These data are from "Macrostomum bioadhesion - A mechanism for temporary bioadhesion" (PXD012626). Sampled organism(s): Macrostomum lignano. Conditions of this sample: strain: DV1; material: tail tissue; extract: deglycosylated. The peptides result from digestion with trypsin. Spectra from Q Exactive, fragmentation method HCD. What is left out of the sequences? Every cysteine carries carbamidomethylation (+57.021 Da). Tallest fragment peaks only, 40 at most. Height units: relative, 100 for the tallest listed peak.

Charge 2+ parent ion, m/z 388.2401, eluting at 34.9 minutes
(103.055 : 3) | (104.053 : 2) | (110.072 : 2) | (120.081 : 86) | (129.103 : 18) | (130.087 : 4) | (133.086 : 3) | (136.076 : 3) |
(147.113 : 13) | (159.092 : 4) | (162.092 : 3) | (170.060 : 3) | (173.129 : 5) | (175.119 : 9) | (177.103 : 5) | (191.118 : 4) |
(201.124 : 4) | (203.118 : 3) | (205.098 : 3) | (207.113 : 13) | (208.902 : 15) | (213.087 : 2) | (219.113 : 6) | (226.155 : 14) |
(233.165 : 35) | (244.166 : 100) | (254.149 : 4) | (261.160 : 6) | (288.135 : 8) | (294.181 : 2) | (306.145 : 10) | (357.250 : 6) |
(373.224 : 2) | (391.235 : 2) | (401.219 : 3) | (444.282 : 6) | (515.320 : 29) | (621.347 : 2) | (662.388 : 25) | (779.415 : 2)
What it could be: {"IFASLPK": "99%"}
Modifications: none
Error: +2.2 ppm
Explained intensity: 81%
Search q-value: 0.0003
Measured neutral mass: 774.466 Da
Residues whose order the peaks leave open: none
Peak identities:
(103.055 : 3) "unknown" | (104.053 : 2) "unknown" | (110.072 : 2) "unknown" | (120.081 : 86) "immonium F" | (129.103 : 18) "y(1)-H2O" | (130.087 : 4) "y(1)-NH3" | (133.086 : 3) "unknown" | (136.076 : 3) "unknown" |
(147.113 : 13) "y(1)" | (159.092 : 4) "unknown" | (162.092 : 3) "unknown" | (170.060 : 3) "unknown" | (173.129 : 5) "int(SL-CO)" | (175.119 : 9) "unknown" | (177.103 : 5) "unknown" | (191.118 : 4) "int(FA-CO)" |
(201.124 : 4) "int(SL)" | (203.118 : 3) "unknown" | (205.098 : 3) "unknown" | (207.113 : 13) "unknown" | (208.902 : 15) "unknown" | (213.087 : 2) "unknown" | (219.113 : 6) "int(FA)" | (226.155 : 14) "y(2)-H2O" |
(233.165 : 35) "a(2)" | (244.166 : 100) "y(2)" | (254.149 : 4) "unknown" | (261.160 : 6) "b(2)" | (288.135 : 8) "int(FAS-H2O)" | (294.181 : 2) "unknown" | (306.145 : 10) "int(FAS)" | (357.250 : 6) "y(3)" |
(373.224 : 2) "unknown" | (391.235 : 2) "unknown" | (401.219 : 3) "b(4)-H2O" | (444.282 : 6) "y(4)" | (515.320 : 29) "y(5)" | (621.347 : 2) "unknown" | (662.388 : 25) "y(6)" | (779.415 : 2) "unknown"